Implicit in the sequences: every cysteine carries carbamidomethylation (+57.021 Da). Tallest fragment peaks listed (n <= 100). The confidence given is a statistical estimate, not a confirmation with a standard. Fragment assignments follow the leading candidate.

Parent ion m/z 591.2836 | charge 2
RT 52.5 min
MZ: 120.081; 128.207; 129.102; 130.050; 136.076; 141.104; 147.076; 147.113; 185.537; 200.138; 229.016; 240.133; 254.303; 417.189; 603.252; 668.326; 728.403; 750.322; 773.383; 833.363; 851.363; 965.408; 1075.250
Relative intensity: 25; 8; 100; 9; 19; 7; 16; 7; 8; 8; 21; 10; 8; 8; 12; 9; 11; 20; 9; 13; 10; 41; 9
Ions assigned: 200.138 (b2 +KA), 603.252 (b6), 750.322 (b7 +F), 851.363 (b8 +T), 965.408 (b9 +N), 833.363 (b8-H2O), 120.081 (Imm-F)
Best hit: KAAGCDFTNVV, confident
Mods: only the fixed ones; Elemental formula: C50H80N14O17S; Calculated mass: 1180.5547 Da; Protein match: 2-iminobutanoate/2-iminopropanoate deaminase (RIDA, P52758); Location: 67-77; Protein's organism: Homo sapiens; Neutral mass: 1180.553 Da

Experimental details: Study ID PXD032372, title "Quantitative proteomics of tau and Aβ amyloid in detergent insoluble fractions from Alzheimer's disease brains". Species of origin: Homo sapiens. Experimental condition: material: frontal cortex; clinical group: Alzheimer's disease. The protease used was Lys-N. MS2 spectra: HCD, acquired on Orbitrap Eclipse.